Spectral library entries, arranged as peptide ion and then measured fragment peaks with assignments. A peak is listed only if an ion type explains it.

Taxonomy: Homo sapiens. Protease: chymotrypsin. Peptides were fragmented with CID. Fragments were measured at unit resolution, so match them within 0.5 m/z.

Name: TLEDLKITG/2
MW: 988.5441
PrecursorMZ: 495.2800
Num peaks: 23
177.14 6 y2
187.20 31 a2
215.19 26 b2
290.23 2 y3
344.19 6 b3
418.32 8 y4
441.24 2 b4-H2O
457.90 18 b8(2+)
459.21 5 b4
486.34 12 prec-H2O(2+)
531.37 6 y5
554.32 3 b5-H2O
572.34 11 b5
573.32 2 b5+i
629.35 3 y6-NH3
646.40 19 y6
647.37 4 y6+i
700.41 6 b6
757.43 7 y7-H2O
775.43 100 y7
776.42 25 y7+i
813.48 17 b7
814.47 5 b7+i
Match probability: 99%

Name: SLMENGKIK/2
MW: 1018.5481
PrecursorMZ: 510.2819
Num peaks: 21
173.11 24 a2
201.15 19 b2
260.20 4 y2
332.15 4 b3
410.39 79 y7(2+)
445.33 8 y4
461.21 4 b4
466.69 13 y8(2+)
501.09 21 prec-H2O(2+)
559.34 23 y5
560.21 7 y5+i
670.36 8 y6-H2O
688.42 45 y6
689.45 11 y6+i
760.38 4 b7
801.48 4 y7-H2O
802.44 8 y7-NH3
819.47 100 y7
820.39 24 y7+i
873.45 19 b8
874.42 6 b8+i
Match probability: 99%

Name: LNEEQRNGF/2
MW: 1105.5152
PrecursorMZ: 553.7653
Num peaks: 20
166.02 5 y1
211.17 5 b2-NH3
228.16 15 b2
357.24 9 b3
471.26 18 b8(2+)
486.21 8 b4
493.28 17 y4
497.33 6 y8(2+)
545.15 100 prec-H2O(2+)
614.24 9 b5
621.30 24 y5
750.40 26 y6
751.35 4 y6+i
770.40 13 b6
862.37 6 y7-NH3
879.39 43 y7
880.36 6 y7+i
884.44 6 b7
924.43 4 b8-NH3
993.55 5 y8
Match probability: 99%